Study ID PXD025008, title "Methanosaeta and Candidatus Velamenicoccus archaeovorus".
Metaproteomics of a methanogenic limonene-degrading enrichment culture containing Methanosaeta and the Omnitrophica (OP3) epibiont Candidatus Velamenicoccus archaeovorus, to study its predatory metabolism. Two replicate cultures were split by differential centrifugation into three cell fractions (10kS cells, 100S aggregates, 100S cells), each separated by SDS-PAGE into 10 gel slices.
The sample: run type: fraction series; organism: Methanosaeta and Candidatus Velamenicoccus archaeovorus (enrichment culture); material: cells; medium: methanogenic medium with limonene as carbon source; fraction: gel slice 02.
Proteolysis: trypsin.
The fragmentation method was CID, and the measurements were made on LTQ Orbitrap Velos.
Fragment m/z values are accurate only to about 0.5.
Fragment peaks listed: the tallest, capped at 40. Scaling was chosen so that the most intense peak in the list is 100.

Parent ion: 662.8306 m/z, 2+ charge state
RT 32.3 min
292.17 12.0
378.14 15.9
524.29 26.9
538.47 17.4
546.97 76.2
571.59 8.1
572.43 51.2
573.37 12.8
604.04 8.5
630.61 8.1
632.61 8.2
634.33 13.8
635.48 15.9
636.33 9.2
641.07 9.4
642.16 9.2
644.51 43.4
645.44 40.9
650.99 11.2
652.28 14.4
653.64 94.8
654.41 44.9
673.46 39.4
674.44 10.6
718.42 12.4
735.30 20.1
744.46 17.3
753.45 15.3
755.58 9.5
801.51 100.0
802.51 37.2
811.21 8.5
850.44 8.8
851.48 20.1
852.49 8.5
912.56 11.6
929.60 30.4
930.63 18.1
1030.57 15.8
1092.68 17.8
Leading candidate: MTYQGATPLTGGK
ID confidence: 99%
Mods: none
Molecular formula: C57H93N15O19S
Calculated monoisotopic mass: 1323.6493 Da
Bonds covered: 7 of 12
Measured neutral mass: 1323.647 Da
Fragment ions: 572.43 [y6+] | 673.46 [y7+] | 744.46 [y8+] | 801.51 [y9+] | 929.60 [y10+] | 1092.68 [y11+] | 546.97 [y11++] | 524.29 [b4+] | 652.28 [b6+] | 753.45 [b7+] | 850.44 [b8+] | 912.56 [y10-NH3+] | 378.14 [b3-H2O+] | 634.33 [b6-H2O+] | 735.30 [b7-H2O+] | 653.64 [precursor-H2O++] | 573.37 [y6+ isotope] | 674.44 [y7+ isotope] | 802.51 [y9+ isotope] | 930.63 [y10+ isotope]